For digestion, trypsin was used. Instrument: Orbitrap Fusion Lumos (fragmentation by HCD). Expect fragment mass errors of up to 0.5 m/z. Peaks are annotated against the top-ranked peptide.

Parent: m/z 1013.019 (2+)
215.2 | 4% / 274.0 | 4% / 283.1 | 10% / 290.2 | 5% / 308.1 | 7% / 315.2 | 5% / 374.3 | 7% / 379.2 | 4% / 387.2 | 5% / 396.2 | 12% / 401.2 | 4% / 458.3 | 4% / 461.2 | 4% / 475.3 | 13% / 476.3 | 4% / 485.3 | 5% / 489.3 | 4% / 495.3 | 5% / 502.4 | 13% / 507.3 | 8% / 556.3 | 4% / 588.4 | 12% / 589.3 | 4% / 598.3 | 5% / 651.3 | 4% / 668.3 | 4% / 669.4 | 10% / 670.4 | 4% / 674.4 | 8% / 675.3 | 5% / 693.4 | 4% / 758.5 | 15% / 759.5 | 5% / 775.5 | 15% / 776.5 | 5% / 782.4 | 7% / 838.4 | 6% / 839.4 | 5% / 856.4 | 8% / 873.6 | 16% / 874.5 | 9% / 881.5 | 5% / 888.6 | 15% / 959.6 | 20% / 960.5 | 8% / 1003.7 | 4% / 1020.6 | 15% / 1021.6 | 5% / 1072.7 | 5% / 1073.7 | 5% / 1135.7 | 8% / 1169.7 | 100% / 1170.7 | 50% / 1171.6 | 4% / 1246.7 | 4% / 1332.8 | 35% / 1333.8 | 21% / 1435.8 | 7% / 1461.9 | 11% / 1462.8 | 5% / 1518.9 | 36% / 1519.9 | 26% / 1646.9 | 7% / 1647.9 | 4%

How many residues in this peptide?
Length: 19 residues.

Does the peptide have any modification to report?
Modifications to report: none.

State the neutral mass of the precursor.
By the relation M = (m/z − 1.00728) × 2, M is 2024.023 Da.

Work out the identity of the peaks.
{"401.2": "y3", "502.4": "y4", "674.4": "y6", "775.5": "y7", "888.6": "y8", "959.6": "y9", "1072.7": "y10", "1169.7": "y11", "1332.8": "y12", "1461.9": "y13", "1518.9": "y14", "1646.9": "y15", "308.1": "b3", "379.2": "b4", "507.3": "b5", "693.4": "b7", "856.4": "b8", "485.3": "y4-NH3", "758.5": "y7-NH3", "290.2": "b3-H2O", "489.3": "b5-H2O", "838.4": "b8-H2O", "759.5": "y7-NH3 iso1", "776.5": "y7 iso1", "960.5": "y9 iso1", "1073.7": "y10 iso1", "1170.7": "y11 iso1", "1333.8": "y12 iso1", "1462.8": "y13 iso1", "1519.9": "y14 iso1", "1647.9": "y15 iso1"}

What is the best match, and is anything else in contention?
YGSAQGEYPIALTGDTLIR
ID confidence: near certain, 99%
Close rivals: none found

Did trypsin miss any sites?
No site was missed.

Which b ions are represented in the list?
b3, b4, b5, b7 and b8.

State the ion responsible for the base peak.
The peak at m/z 1169.7 comes from y11, that is, the last 11 residues (PIALTGDTLIR), charge 1+.